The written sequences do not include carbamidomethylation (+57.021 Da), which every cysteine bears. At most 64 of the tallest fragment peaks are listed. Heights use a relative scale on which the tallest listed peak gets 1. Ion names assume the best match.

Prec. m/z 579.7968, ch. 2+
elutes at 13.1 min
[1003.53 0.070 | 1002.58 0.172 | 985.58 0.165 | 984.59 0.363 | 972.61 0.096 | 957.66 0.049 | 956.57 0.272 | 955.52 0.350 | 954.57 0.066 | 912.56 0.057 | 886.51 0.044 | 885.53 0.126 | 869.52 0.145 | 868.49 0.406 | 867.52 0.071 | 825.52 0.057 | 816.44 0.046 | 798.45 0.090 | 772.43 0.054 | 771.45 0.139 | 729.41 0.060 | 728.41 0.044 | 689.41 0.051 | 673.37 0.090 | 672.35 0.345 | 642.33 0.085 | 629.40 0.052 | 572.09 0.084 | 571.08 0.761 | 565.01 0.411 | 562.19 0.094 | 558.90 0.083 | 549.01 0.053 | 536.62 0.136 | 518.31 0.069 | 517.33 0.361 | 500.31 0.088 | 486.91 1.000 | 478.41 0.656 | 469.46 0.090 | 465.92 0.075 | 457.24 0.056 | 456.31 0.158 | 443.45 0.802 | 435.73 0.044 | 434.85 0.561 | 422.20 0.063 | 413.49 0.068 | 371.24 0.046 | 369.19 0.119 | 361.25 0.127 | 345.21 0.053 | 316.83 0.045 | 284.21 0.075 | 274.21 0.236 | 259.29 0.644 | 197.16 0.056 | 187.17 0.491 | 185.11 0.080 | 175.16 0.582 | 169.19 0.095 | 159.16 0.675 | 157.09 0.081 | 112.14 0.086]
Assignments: 175.16 -> y1 +R, 361.25 -> y3 +GE, 517.33 -> y4 +R, 316.83 -> y5^2 +D, 689.41 -> y6 +G, 345.21 -> y6^2, 885.53 -> y8 +PV, 443.45 -> y8^2, 972.61 -> y9 +S, 486.91 -> y9^2, 536.62 -> y10^2 +V, 187.17 -> b2 +SV, 274.21 -> b3 +S, 371.24 -> b4 +P, 642.33 -> b7 +VGD, 798.45 -> b8 +R, 984.59 -> b10 +GE, 157.09 -> y1-H2O, 500.31 -> y4-NH3, 771.45 -> y7-NH3, 867.52 -> y8-H2O, 954.57 -> y9-H2O, 169.19 -> b2-H2O, 159.16 -> a2, 571.08 -> precursor-H2O^2, 518.31 -> y4+i, 772.43 -> y7-NH3+i, 886.51 -> y8+i, 985.58 -> b10+i
Top hit: SVSPVGDRGER, almost certain, 99%
Modified residues: none
Formula: C46H79N17O18
Theoretical neutral mass: 1157.5789 Da
Error: +0.1 ppm
Explained intensity: 55%
Source protein: Uncharacterized protein (TGME49_320030, A0A125YRH1)
Precursor neutral mass: 1157.579 Da
Residues the ladder does not order: G9-E10

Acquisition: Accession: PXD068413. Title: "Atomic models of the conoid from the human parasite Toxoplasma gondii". The sample originates from Toxoplasma gondii. The peptides come from proteins digested with trypsin. The mass spectrometer used for acquisition was Orbitrap Eclipse. Fragment m/z values are accurate only to about 0.5.